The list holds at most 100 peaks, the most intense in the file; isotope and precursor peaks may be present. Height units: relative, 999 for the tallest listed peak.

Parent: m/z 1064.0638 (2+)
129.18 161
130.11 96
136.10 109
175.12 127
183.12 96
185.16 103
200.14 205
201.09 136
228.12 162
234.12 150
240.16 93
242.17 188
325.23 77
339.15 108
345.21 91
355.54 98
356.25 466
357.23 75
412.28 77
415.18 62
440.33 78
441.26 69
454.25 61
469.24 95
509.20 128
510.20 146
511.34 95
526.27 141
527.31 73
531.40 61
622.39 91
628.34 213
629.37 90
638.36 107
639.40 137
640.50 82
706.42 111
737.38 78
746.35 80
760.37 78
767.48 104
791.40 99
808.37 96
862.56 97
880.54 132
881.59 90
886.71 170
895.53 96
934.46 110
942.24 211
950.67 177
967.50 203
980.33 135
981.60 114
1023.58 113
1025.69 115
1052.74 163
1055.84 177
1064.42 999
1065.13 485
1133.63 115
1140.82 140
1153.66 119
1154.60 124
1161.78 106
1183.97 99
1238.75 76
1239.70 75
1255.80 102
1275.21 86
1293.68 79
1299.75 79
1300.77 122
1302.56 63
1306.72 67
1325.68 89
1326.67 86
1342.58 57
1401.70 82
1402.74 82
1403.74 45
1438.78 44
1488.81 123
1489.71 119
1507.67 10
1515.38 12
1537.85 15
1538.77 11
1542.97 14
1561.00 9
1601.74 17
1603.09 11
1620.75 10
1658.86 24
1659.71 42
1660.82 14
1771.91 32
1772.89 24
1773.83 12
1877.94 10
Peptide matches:
  NLQLGISTFWSLEKFESK, high, 99%
PTMs: none | Backbone bonds with an ion: 14 of 17 | Taxon: Mus musculus | Precursor neutral mass: 2126.113 Da
Assignments:
129.18 → y1-H2O
200.14 → a2
228.12 → b2
234.12 → y2
339.15 → b3-NH3
345.21 → y3-H2O
356.25 → b3
357.23 → b3 isotope
469.24 → b4
509.20 → b5-NH3
510.20 → y4
526.27 → b5
622.39 → b6-NH3
638.36 → y5
639.40 → b6
767.48 → y6
880.54 → y7
881.59 → y7 isotope
886.71 → y15++
950.67 → y16++
967.50 → y8
1153.66 → y9
1300.77 → y10
1401.70 → y11
1402.74 → y11 isotope
1488.81 → y12
1601.74 → y13
1658.86 → y14
1771.91 → y15
1772.89 → y15 isotope

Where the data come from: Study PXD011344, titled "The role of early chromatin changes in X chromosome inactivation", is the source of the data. The sample comes from Mus musculus. The study examines the order of chromatin and transcription changes during X chromosome loss of activity, induced by doxycycline-driven Xist expression in female mouse embryonic stem cells. To find HDAC3 interaction partners, anti-FLAG immunoprecipitations from endogenously 3xFLAG-tagged HDAC3 cells were compared with untagged parental cells by label-free mass spectrometry, in five replicates each. Experimental condition: strain: TX1072 female embryonic stem cell line or derived clone; material: embryonic stem cell nuclear extract; extract: anti-FLAG immunoprecipitation, on-bead digest. The proteins underwent trypsin digestion. Acquisition details: instrument Orbitrap Fusion, fragmentation HCD. Fragment tolerance: 0.5 m/z.